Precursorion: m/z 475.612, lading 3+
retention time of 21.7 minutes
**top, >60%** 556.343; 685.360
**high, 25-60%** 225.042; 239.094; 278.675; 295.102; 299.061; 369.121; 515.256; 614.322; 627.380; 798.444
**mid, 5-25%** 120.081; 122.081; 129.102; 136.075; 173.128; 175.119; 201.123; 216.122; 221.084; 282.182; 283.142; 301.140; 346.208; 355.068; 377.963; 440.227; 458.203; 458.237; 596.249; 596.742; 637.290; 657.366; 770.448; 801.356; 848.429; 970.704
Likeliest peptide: AARTDVAIAPLAQK
Probability: 0.90
PTMs: none
Molecular formula: C62H109N19O19
Calculated monoisotopic mass: 1423.8147 Da
Explained intensity: 50%
Bond coverage: 6 of 13
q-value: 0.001
Order not fixed by the main ion series: A1-D5, P10-L11, A12-K14
Labelled peaks: 346.208 -> y3; 556.343 -> y5; 278.675 -> y5++; 627.380 -> y6; 515.256 -> b5; 614.322 -> b6; 685.360 -> b7; 798.444 -> b8; 129.102 -> y1-H2O; 657.366 -> a7; 770.448 -> a8; 282.182 -> internal IAP

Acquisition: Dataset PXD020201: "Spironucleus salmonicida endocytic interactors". The sample is from Spironucleus salmonicida. Sample details: extract: native anti-HA co-immunoprecipitation eluate. Enzyme: trypsin. The mass spectrometer was Orbitrap Fusion Lumos.